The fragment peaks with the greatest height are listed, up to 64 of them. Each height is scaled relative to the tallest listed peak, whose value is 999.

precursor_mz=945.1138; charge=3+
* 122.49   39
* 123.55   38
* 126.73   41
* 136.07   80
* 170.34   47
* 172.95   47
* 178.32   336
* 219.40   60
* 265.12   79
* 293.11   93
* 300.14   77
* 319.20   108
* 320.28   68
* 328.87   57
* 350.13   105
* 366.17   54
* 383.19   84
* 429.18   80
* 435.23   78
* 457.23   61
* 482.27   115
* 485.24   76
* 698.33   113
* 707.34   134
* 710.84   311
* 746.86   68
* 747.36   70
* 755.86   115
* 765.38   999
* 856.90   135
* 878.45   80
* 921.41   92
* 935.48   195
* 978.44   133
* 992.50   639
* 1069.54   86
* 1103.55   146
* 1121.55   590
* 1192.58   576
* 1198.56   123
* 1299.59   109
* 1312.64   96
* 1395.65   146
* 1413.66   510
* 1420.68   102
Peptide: YEGIQLEHVETNPMAEGGLPADYTAK
How sure: confident, 99%
Modifications: none; Calculated monoisotopic mass: 2832.3276 Da; Precursor mass error: -2.8 ppm; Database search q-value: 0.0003; Order taken from the database: Y1-E2, I4-V9, T11-N12, P20-D22, T24-K26
Fragment annotation: 136.07 [imm(Y)] | 265.12 [a2+] | 293.11 [b2+] | 300.14 [PMA internal] | 319.20 [y3+] | 350.13 [b3+] | 383.19 [y7++] | 429.18 [PMAE internal] | 482.27 [y4+] | 698.33 [b12-H2O++] | 707.34 [b12++] | 710.84 [y14++] | 746.86 [b13-H2O++] | 747.36 [y7-H2O+] | 755.86 [b13++] | 765.38 [y7+] | 856.90 [b15++] | 878.45 [y8+] | 921.41 [b16++] | 935.48 [y9+] | 978.44 [b18++] | 992.50 [y10+] | 1069.54 [b9+] | 1103.55 [y11-H2O+] | 1121.55 [y11+] | 1192.58 [y12+] | 1198.56 [b10+] | 1299.59 [b24-H2O++] | 1395.65 [b12-H2O+] | 1413.66 [b12+] | 1420.68 [y14+]

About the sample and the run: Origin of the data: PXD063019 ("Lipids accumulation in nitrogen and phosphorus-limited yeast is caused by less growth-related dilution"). Species in the dataset: Yarrowia lipolytica and Rhodotorula toruloides. Sample details: strain: IFO0880; material: cells; method: label-free data-dependent acquisition, Orbitrap Fusion Lumos. Digestion: trypsin. Ion dissociation was performed by HCD.